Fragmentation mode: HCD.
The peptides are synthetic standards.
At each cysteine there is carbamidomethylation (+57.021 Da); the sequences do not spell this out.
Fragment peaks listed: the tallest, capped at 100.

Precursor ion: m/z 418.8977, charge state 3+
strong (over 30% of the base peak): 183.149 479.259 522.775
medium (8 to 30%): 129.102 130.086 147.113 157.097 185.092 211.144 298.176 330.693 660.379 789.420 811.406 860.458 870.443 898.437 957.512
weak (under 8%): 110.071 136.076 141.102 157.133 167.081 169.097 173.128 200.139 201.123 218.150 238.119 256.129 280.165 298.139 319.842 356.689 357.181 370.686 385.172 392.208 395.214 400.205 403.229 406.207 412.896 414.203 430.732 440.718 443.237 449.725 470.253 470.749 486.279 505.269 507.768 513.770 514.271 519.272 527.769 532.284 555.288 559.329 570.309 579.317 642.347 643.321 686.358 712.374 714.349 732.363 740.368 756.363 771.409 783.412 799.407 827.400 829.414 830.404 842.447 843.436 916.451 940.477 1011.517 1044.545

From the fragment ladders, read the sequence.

For precursor m/z 418.8977 and charge 3+: neutral mass 1253.671 Da.

The y series is read from the C-terminus and starts from water plus a proton (19.018):
y1 147.113: +128.095 = K
y2 218.150: +71.037 = A
y? 403.229: +185.079 = a gap, perhaps A + N, or G + Q
y? 559.329: +156.100 = R
y? 660.379: +101.050 = T
y? 789.420: +129.041 = E
y? 860.458: +71.038 = A
y? 957.512: +97.054 = P
y? 1044.545: +87.033 = S
What remains between the final y ion and the whole peptide (MH+)? 210.13 = a gap, perhaps L/I + P

b series (read from the N-terminus; start 1.007, a proton):
b2 211.144: +210.137 = a gap, perhaps L/I + P
b3 298.176: +87.032 = S

Together the steps give <210.137>SPAETR<185.079>AK, with each open stretch written as its mass.

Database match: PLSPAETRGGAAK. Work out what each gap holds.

PL weighs 210.137, for the gap of 210.137.
GGA weighs 185.080, for the gap of 185.079.
Peptide mass: 1253.673 Da (calculated).

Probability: 99%
Assignments:
* 129.102 = y1-H2O
* 130.086 = y1-NH3
* 141.102 = int. PA-CO
* 147.113 = y1
* 157.097 = int. SP-CO
* 167.081 = int. SP-H2O
* 169.097 = int. PA
* 183.149 = a2
* 185.092 = int. SP
* 200.139 = y2-H2O
* 201.123 = y2-NH3
* 211.144 = b2
* 218.150 = y2
* 238.119 = int. SPA-H2O
* 256.129 = int. SPA
* 298.139 = int. PAE
* 298.176 = b3
* 319.842 = y10^3+
* 330.693 = y7^2+
* 385.172 = int. SPAE
* 395.214 = y8^2+
* 403.229 = y5
* 412.896 = parent-H2O^3+
* 430.732 = y9^2+
* 470.253 = y10-H2O^2+
* 470.749 = y10-NH3^2+
* 479.259 = y10^2+
* 513.770 = y11-H2O^2+
* 514.271 = y11-H2O^2+ isotope
* 519.272 = b11^2+
* 522.775 = y11^2+
* 555.288 = int. PAETR
* 559.329 = y6
* 570.309 = y12-H2O^2+
* 579.317 = y12^2+
* 660.379 = y7
* 771.409 = y8-H2O
* 789.420 = y8
* 842.447 = y9-H2O
* 843.436 = y9-NH3
* 860.458 = y9
* 940.477 = y10-NH3
* 957.512 = y10
* 1044.545 = y11